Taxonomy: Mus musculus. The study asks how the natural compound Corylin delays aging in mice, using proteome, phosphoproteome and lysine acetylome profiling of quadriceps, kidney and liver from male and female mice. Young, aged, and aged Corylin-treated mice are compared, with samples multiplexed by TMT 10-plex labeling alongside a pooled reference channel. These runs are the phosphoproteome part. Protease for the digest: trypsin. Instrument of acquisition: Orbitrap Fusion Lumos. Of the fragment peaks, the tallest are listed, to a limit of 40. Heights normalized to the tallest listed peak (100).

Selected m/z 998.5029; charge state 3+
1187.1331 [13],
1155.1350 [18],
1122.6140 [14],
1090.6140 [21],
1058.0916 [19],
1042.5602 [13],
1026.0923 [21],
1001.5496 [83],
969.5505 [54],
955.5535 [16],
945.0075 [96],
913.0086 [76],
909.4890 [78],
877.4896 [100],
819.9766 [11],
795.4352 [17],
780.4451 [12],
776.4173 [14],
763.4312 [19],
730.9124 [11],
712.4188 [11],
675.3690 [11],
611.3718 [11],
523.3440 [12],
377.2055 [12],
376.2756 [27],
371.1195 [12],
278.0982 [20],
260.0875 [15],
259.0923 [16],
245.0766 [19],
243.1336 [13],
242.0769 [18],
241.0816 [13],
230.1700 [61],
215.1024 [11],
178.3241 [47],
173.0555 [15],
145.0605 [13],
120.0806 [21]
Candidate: [TMT6plex]-M[Oxidation]LGQTPTK[TMT6plex]EELDAIIEEVDEDGS
Conf.: near certain
Modified residues: a TMT 6/10/11-plex tag on the N-terminus, oxidation on M1 and a TMT 6/10/11-plex tag on K8
Molecular formula: C121[13C]8H211N27[15N]2O49S
Calculated monoisotopic mass: 2992.4840 Da
Intensity explained: 46%
Bonds covered: 12 of 22
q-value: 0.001
Protein: Troponin C, skeletal muscle (Tnnc2, P20801)
Location: 46-68
Precursor neutral mass: 2992.487 Da
Peptide ends: one end was not made by the enzyme
Peak identities: 278.0982 = y3; 377.2055 = b1; 675.3690 = b4; 776.4173 = b5; 730.9124 = b9²⁺; 795.4352 = b10²⁺; 909.4890 = b12²⁺; 945.0075 = b13²⁺; 1001.5496 = b14²⁺; 1058.0916 = b15²⁺; 1122.6140 = b16²⁺; 1187.1331 = b17²⁺; 145.0605 = y2-H2O; 260.0875 = y3-H2O; 611.3718 = b4-CH4SO; 712.4188 = b5-CH4SO; 230.1700 = intact tag